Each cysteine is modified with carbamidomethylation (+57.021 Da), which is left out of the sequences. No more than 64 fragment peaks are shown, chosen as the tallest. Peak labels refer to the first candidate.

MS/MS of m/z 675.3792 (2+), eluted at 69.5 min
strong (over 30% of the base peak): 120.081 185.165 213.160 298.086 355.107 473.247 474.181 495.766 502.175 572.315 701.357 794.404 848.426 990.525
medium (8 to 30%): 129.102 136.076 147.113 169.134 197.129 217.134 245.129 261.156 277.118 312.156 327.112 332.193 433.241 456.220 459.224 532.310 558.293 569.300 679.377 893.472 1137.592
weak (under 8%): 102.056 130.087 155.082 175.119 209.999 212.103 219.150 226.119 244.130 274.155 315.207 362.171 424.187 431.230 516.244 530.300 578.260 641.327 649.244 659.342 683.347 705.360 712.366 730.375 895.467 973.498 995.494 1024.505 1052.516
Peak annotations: y1 +K 147.113, y2 +N 261.156, y3 +A 332.193, y4 +T 433.241, y5 +V 532.310, y6 +F 679.377, y7 +D 794.404, y8 +V 893.472, y9 +P 990.525, y9(2+) 495.766, y10 +F 1137.592, y10(2+) 569.300, b2 +LV 213.160, y1-H2O 129.102, y1-NH3 130.087, y2-NH3 244.130, y9-NH3 973.498, a2 185.165, internal PV-CO 169.134, internal PV 197.129, internal FP-CO 217.134, internal FP 245.129, internal PVD 312.156, internal VDF 362.171, internal FPVD 459.224, internal PVDFV 558.293, internal PVDFVT 659.342, F immonium 120.081
Candidates, best first:
  LVFPVDFVTANK (confident, 99%)
Calculated mass: 1348.7391 Da; Precursor error: +3.5 ppm; Explained intensity: 54%; Bonds covered: 10 of 11; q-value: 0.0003; Termini: one end was not made by the enzyme; Residues the ladder does not order: L1-V2

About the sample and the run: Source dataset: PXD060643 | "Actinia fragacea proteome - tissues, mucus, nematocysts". Species sampled: Actinia fragacea. Experimental condition: extract: SDT buffer protein extract, trypsin digest. Peptides were generated by digestion with trypsin. Recorded with HCD fragmentation (instrument: Q Exactive HF).